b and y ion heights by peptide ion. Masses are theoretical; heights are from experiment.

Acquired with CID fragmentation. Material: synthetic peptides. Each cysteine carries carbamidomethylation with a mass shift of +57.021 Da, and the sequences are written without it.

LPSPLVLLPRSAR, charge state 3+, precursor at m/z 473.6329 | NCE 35
167.098  9 = y3^2+
175.119  44 = y1
211.144  120 = b2
245.148  32 = y4^2+
246.156  25 = y2
293.675  4 = y5^2+
298.176  66 = b3
333.188  6 = y3
350.217  29 = y6^2+
395.229  52 = b4
406.759  91 = y7^2+
456.293  337 = y8^2+
489.289  7 = y4
508.313  19 = b5
512.835  92 = y9^2+
561.361  709 = y10^2+
586.342  18 = y5
587.371  22 = b11^2+
604.877  999 = y11^2+
607.381  13 = b6
622.890  19 = b12^2+
653.404  585 = y12^2+
699.426  6 = y6
720.465  50 = b7
812.510  2 = y7
833.549  5 = b8
911.578  1 = y8
930.602  1 = b9
1024.663  1 = y9

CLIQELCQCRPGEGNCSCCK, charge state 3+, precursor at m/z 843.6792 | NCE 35
274.122  77 = b2
307.143  7 = y2
387.206  149 = b3
443.154  4 = y7^2+
467.174  19 = y3
515.265  43 = b4
536.186  13 = y9^2+
554.206  23 = y4
584.713  56 = y10^2+
644.307  72 = b5
662.763  189 = y11^2+
681.310  101 = b10^2+
714.237  35 = y5
729.836  58 = b11^2+
742.779  202 = y12^2+
757.391  87 = b6
758.347  46 = b12^2+
806.808  185 = y13^2+
822.868  56 = b13^2+
828.280  23 = y6
851.379  4 = b14^2+
885.301  64 = y7
886.823  506 = y14^2+
908.400  19 = b15^2+
917.422  34 = b7
943.365  457 = y15^2+
988.416  25 = b16^2+
1007.886  509 = y16^2+
1014.344  10 = y8
1031.932  12 = b17^2+
1045.480  36 = b8
1071.916  999 = y17^2+
1111.947  32 = b18^2+
1128.458  972 = y18^2+
1168.418  159 = y10
1185.000  14 = y19^2+
1205.511  38 = b9
1324.519  2 = y11
1361.612  27 = b10
1458.665  5 = b11
1484.550  2 = y12

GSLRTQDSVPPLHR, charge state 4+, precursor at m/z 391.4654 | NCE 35
142.425  1 = y3^3+
145.061  79 = b2
156.593  3 = y2^2+
174.776  18 = y4^3+
175.119  18 = y1
207.627  21 = b4^2+
213.135  13 = y3^2+
240.150  31 = y6^3+
258.145  20 = b3
258.150  20 = b5^2+
261.661  9 = y4^2+
269.161  6 = y7^3+
307.503  16 = y8^3+
310.187  645 = y5^2+
312.178  49 = y2
322.180  122 = b6^2+
350.189  18 = y9^3+
359.722  64 = y6^2+
379.693  133 = b7^2+
383.872  37 = y10^3+
403.238  52 = y7^2+
414.246  44 = b4
423.209  25 = b8^2+
425.262  25 = y3
435.906  253 = y11^3+
460.751  239 = y8^2+
463.581  140 = b13^3+
472.743  62 = b9^2+
473.600  999 = y12^3+
502.611  13 = y13^3+
515.294  13 = b5
521.270  13 = b10^2+
522.315  84 = y4
524.780  15 = y9^2+
569.796  3 = b11^2+
575.304  41 = y10^2+
619.367  129 = y5
626.338  2 = b12^2+
643.352  7 = b6
653.355  3 = y11^2+
718.436  3 = y6
758.379  3 = b7
805.468  1 = y7
845.411  6 = b8

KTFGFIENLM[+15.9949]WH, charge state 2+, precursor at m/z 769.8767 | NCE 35
230.150  29 = b2
342.156  547 = y2
347.700  3 = b6^2+
377.218  63 = b3
412.221  7 = b7^2+
423.184  2 = y6^2+
434.240  75 = b4
469.243  16 = b8^2+
479.726  16 = y7^2+
489.191  370 = y3
525.785  26 = b9^2+
553.260  70 = y8^2+
581.308  388 = b5
599.302  27 = b10^2+
602.276  241 = y4
655.305  97 = y10^2+
692.342  81 = b11^2+
694.392  587 = b6
705.829  220 = y11^2+
716.318  675 = y5
823.435  450 = b7
845.361  876 = y6
937.478  178 = b8
958.445  862 = y7
1050.562  424 = b9
1105.514  277 = y8
1162.535  507 = y9
1197.597  655 = b10
1309.603  509 = y10
1383.677  999 = b11
1410.651  465 = y11

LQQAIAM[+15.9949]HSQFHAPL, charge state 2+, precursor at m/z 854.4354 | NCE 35
242.150  2 = b2
300.192  11 = y3
370.208  5 = b3
437.251  22 = y4
441.246  17 = b4
455.234  1 = b8^2+
468.738  1 = y8^2+
498.750  1 = b9^2+
542.256  2 = y9^2+
554.330  24 = b5
584.319  19 = y5
625.367  16 = b6
634.316  8 = y11^2+
636.314  3 = b11^2+
669.835  23 = y12^2+
704.843  274 = b12^2+
712.378  14 = y6
733.864  43 = y13^2+
740.362  999 = b13^2+
772.402  14 = b7
788.888  33 = b14^2+
797.893  16 = y14^2+
799.410  39 = y7
909.461  32 = b8
936.469  51 = y8
996.493  20 = b9
1083.504  40 = y9
1124.552  42 = b10
1154.541  103 = y10
1267.625  26 = y11
1271.620  77 = b11
1338.662  23 = y12
1408.679  32 = b12
1466.721  10 = y13
1479.716  75 = b13

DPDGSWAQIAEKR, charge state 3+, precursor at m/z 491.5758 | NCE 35
152.111  12 = y2^2+
175.119  15 = y1
213.087  109 = b2
216.632  4 = y3^2+
252.150  25 = y4^2+
303.214  91 = y2
308.692  41 = y5^2+
328.114  116 = b3
372.722  60 = y6^2+
385.135  31 = b4
432.257  51 = y3
472.167  30 = b5
501.280  214 = y8^2+
503.294  136 = y4
544.796  148 = y9^2+
573.307  557 = y10^2+
616.378  87 = y5
630.820  999 = y11^2+
649.804  7 = b12^2+
658.247  36 = b6
679.347  73 = y12^2+
729.284  27 = b7
744.436  27 = y6
815.473  16 = y7
857.342  35 = b8
970.427  9 = b9
1001.553  1 = y8
1041.464  2 = b10
1088.585  1 = y9
1170.506  12 = b11

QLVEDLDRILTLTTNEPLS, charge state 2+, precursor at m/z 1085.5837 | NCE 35
316.187  58 = y3
341.218  5 = b3
445.229  37 = y4
470.261  4 = b4
559.272  47 = y5
585.288  4 = b5
598.338  3 = b10^2+
648.862  2 = b11^2+
660.320  143 = y6
679.388  1 = y12^2+
698.372  5 = b6
705.404  2 = b12^2+
755.927  8 = b13^2+
761.368  652 = y7
793.443  1 = y14^2+
806.451  4 = b14^2+
813.399  9 = b7
850.957  2 = y15^2+
863.473  6 = b15^2+
874.452  135 = y8
915.478  4 = y16^2+
965.012  3 = y17^2+
969.500  39 = b8
975.499  233 = y9
976.520  143 = b17^2+
1021.554  5 = y18^2+
1195.668  355 = b10
1201.667  11 = y11
1296.716  161 = b11
1357.769  17 = y12
1409.800  999 = b12
1472.796  9 = y13
1510.848  215 = b13
1585.880  6 = y14
1611.895  31 = b14
1700.906  4 = y15
1725.938  49 = b15
1829.949  4 = y16
1854.981  91 = b16
1929.017  7 = y17
1952.033  1 = b17